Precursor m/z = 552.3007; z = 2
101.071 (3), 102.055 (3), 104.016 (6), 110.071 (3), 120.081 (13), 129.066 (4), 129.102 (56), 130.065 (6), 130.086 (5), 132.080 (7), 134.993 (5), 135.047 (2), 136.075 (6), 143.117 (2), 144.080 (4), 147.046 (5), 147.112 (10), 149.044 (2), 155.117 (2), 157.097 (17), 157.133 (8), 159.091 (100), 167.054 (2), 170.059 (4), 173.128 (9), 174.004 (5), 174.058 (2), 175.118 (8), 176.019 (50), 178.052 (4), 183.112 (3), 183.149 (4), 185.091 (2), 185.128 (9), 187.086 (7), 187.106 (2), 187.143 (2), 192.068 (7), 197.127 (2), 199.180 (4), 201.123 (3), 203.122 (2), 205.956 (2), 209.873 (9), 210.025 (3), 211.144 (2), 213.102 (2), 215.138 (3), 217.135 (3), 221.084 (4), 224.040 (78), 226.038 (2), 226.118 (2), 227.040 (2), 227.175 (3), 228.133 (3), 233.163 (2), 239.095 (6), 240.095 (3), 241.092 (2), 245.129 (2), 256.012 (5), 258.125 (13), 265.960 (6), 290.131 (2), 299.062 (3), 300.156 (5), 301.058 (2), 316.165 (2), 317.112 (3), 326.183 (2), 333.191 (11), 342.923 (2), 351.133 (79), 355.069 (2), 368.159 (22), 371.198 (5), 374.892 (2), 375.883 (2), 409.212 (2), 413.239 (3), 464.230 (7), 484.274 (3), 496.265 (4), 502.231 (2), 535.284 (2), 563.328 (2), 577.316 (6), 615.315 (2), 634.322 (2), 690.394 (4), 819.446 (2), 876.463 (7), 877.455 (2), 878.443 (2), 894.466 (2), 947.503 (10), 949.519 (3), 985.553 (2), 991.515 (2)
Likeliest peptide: GVAGEILMWK
Confidence in the match: 99%
Formula: C51H82N12O13S; Calculated mass: 1102.5845 Da; Backbone bonds with an ion: 8 of 9; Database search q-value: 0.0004; Precursor neutral mass: 1102.587 Da; Order taken from the database: G1-V2
Ion assignments: y1+ +K = 147.112, y2+ +W = 333.191, y3+ +M = 464.230, y4+ +L = 577.316, y5+ +I = 690.394, y6+ +E = 819.446, y7+ +G = 876.463, y8+ +A = 947.503, b2+ +GV = 157.097, b3+ +A = 228.133, y1-NH3+ = 130.086, y2-NH3+ = 316.165, a2+ = 129.102, internal GEI = 300.156, internal GEIL = 413.239, E immonium = 102.055, W immonium = 159.091

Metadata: Proteolysis: trypsin. MS/MS acquired on Q Exactive HF.